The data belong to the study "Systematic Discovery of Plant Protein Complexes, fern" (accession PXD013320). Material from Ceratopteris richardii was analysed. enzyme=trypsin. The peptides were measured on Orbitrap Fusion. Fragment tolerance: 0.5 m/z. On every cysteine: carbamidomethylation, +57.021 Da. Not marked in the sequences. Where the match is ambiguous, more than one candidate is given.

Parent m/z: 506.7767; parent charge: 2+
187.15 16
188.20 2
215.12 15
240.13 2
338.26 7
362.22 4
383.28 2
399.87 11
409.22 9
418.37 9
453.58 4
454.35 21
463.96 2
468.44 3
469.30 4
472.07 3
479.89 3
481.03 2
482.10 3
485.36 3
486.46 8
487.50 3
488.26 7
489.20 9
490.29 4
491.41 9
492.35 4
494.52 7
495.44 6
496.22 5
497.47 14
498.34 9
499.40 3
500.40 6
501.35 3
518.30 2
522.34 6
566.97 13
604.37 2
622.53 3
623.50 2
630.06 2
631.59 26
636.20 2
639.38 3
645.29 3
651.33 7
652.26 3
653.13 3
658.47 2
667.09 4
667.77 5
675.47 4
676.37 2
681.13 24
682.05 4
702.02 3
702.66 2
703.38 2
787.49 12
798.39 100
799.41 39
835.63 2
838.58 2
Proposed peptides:
- TIFELAYR - very high
Molecular formula: C48H73N11O13
Calculated mass: 1011.5389 Da
Precursor mass error: -0.1 ppm
Matched intensity: 45%
Cleavages seen: 6 of 7
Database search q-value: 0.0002
Organism: Ceratopteris richardii
Neutral mass: 1011.539 Da
Order not fixed by the main ion series: T1-I2
Peak identities: 338.26 is y2, 409.22 is y3, 522.34 is y4, 651.33 is y5, 798.39 is y6, 399.87 is y6^2+, 215.12 is b2, 362.22 is b3, 604.37 is b5, 675.47 is b6, 838.58 is b7, 187.15 is a2, 652.26 is y5 M+1, 676.37 is b6 M+1, 799.41 is y6 M+1